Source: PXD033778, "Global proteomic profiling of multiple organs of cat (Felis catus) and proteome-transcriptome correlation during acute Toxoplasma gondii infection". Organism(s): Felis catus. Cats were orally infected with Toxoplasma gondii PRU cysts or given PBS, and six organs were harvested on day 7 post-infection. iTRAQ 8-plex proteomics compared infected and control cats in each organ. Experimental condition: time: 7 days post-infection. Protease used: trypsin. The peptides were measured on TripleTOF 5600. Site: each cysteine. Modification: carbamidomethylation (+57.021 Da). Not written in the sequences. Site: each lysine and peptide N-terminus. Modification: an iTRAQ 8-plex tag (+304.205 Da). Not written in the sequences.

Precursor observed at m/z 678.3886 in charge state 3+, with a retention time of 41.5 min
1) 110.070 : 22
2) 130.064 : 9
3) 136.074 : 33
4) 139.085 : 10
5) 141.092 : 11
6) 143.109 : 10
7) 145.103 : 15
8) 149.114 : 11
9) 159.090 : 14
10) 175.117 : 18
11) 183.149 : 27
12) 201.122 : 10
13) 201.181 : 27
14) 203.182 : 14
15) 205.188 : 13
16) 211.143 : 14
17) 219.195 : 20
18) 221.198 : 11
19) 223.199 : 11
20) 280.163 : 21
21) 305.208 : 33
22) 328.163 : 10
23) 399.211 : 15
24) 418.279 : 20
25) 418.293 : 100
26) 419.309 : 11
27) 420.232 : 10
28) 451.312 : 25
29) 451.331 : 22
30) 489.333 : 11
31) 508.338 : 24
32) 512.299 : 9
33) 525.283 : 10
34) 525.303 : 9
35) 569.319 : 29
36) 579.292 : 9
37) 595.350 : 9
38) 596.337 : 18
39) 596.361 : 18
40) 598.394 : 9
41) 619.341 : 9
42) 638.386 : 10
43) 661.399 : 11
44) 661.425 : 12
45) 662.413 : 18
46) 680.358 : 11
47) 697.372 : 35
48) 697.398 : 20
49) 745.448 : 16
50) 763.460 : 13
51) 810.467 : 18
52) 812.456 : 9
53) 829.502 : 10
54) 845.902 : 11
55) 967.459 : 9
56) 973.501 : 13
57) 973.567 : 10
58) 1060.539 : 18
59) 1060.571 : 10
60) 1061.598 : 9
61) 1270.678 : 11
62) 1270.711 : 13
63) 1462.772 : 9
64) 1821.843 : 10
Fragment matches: imm H 110.070, imm Y 136.074, y1 175.117, intact tag 305.208, y3 399.211, b1 418.293, y4 512.299, y5 569.319, b3 662.413, y6-NH3 680.358, y6 697.372, b4-H2O 745.448, b4 763.460, y7 810.467, y8 973.501, y9 1060.539, y11 1270.678
Plausible peptides:
1) LPFTPLSYIQGLSHR, 99%
Molecular formula: C88[13C]7H149N24[15N]O24; Error: +1.3 ppm; Intensity explained: 40%; Bond coverage: 11 of 14; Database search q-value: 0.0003; Protein: Calcium load-activated calcium channel (TMCO1, A0ABI7W4U3); Residues: 117-131; Organism: Felis catus